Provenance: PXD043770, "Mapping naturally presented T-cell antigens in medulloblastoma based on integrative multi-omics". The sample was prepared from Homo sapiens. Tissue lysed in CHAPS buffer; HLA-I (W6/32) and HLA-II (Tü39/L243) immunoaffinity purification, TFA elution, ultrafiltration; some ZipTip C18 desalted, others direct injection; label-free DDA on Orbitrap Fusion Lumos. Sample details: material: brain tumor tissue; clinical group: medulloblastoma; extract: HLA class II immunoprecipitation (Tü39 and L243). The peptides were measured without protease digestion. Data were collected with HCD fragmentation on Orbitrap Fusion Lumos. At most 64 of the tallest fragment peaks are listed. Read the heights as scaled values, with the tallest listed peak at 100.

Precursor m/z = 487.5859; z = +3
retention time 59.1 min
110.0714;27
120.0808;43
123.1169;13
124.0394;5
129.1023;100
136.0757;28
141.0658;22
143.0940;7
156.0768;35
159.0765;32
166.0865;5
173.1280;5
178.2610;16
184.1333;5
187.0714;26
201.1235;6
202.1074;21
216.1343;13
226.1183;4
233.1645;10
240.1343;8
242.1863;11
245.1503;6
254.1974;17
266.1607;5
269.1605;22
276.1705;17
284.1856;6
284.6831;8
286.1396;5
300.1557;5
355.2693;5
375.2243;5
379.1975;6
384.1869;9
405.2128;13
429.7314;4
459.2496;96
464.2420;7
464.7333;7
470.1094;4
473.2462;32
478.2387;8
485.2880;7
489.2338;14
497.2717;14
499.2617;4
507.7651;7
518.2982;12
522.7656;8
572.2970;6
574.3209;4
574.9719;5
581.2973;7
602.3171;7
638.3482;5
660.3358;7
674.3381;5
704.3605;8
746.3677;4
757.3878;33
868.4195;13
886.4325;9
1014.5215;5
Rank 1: GEIFKEPYLDIH
Confidence: 0.99
Elemental formula: C69H101N15O20 | Calculated monoisotopic mass: 1459.7347 Da | Mass error: +0.8 ppm | Share of listed intensity explained: 43% | Backbone bonds with an ion: 10 of 11 | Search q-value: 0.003
Assigned peaks: H immonium (110.0714), F immonium (120.0808), Y immonium (136.0757), y1 (156.0768), a2 (159.0765), b2 (187.0714), y4-H2O²⁺ (240.1343), y2 (269.1605), b3 (300.1557), y6²⁺ (379.1975), y3 (384.1869), internal FKE (405.2128), internal PYLD (489.2338), y4 (497.2717), y8²⁺ (507.7651), internal EIFK (518.2982), y9-H2O²⁺ (572.2970), y9²⁺ (581.2973), internal PYLDI (602.3171), y5 (660.3358), b6 (704.3605), y6 (757.3878), y7-H2O (868.4195), y7 (886.4325), y8 (1014.5215)